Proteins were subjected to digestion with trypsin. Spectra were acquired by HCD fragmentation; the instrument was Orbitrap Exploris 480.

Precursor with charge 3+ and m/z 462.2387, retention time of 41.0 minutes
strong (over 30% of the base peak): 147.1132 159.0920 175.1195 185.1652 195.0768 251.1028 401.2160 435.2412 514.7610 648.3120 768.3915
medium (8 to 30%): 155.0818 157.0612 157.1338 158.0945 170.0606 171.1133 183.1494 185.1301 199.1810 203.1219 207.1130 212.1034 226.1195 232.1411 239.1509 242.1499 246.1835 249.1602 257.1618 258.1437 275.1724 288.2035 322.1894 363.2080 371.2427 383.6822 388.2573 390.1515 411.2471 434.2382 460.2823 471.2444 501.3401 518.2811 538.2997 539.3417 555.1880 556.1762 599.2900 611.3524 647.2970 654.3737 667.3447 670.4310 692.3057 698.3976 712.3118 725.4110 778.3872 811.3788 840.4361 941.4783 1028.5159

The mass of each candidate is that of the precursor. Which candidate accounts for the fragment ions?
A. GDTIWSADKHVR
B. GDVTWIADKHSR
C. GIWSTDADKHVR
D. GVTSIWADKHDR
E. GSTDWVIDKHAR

It is C, GIWSTDADKHVR. In terms of matched b and y ions, the counts are 6 for A, 1 for B, 12 for C, 2 for D and 1 for E.

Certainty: very strong
Peaks accounted for:
- 175.1195: y(1)
- 411.2471: y(3)
- 539.3417: y(4)
- 654.3737: y(5)
- 725.4110: y(6)
- 363.2080: y(6)++
- 840.4361: y(7)
- 941.4783: y(8)
- 471.2444: y(8)++
- 1028.5159: y(9)
- 514.7610: y(9)++
- 171.1133: b(2)
- 158.0945: y(1)-NH3
- 257.1618: y(2)-NH3
- 599.2900: y(10)-NH3++
- 159.0920: imm(W)